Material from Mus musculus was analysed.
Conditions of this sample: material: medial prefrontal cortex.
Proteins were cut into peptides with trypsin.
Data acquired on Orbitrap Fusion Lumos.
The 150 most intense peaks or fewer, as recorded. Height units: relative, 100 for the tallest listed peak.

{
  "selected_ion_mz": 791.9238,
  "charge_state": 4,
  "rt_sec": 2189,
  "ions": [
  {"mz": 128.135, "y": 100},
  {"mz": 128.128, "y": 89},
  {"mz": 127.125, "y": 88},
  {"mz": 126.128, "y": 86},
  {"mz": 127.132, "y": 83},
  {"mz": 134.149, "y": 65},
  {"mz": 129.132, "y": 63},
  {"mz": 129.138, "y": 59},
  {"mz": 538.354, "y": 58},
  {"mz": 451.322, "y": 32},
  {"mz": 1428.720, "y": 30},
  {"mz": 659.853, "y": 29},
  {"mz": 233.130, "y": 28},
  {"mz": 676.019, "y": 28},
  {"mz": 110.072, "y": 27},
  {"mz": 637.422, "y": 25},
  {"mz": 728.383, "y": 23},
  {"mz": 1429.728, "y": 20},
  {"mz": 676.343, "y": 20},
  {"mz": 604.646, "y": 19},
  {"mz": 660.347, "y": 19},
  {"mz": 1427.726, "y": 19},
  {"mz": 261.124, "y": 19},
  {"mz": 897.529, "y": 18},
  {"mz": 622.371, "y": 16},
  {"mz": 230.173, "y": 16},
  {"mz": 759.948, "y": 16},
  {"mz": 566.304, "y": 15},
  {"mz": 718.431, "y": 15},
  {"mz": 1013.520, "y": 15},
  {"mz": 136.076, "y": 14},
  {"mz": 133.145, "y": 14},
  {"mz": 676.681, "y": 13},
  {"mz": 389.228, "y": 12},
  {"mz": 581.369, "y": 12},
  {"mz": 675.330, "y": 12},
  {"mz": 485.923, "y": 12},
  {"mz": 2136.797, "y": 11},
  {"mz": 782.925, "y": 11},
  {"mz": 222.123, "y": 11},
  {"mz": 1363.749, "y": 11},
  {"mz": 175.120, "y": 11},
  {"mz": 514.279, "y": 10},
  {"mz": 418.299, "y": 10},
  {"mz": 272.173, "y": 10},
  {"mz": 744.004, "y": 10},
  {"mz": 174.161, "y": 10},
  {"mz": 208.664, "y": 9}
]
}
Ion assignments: [(451.322, "y1"), (538.354, "y2"), (637.422, "y3"), (897.529, "y5"), (418.299, "b1"), (581.369, "b2"), (718.431, "b3"), (514.279, "b6(2+)"), (659.853, "b8(2+)"), (728.383, "b9(2+)"), (485.923, "b9(3+)"), (566.304, "b11(3+)"), (604.646, "b12(3+)"), (1013.520, "b14(2+)"), (676.019, "b14(3+)"), (233.130, "int PY-CO"), (261.124, "int PY"), (110.072, "imm. H"), (136.076, "imm. Y"), (126.128, "reporter"), (127.125, "reporter"), (127.132, "reporter"), (128.128, "reporter"), (128.135, "reporter"), (129.132, "reporter"), (129.138, "reporter"), (133.145, "reporter"), (134.149, "reporter")]
Suggested sequence: (tmtpro)-LYHAHTYQHLQDVDIEPYVSK(tmtpro) [very high, 99%]
Elemental formula: C133[13C]14H220N32[15N]4O41
Calculated mass: 3163.6588 Da
Precursor error: +2.3 ppm
Matched intensity: 79%
Measured neutral mass: 3163.666 Da
Order taken from the database: A4-T6, Y7-Q8, L10-Q11, V13-D14, I15-E16, P17-Y18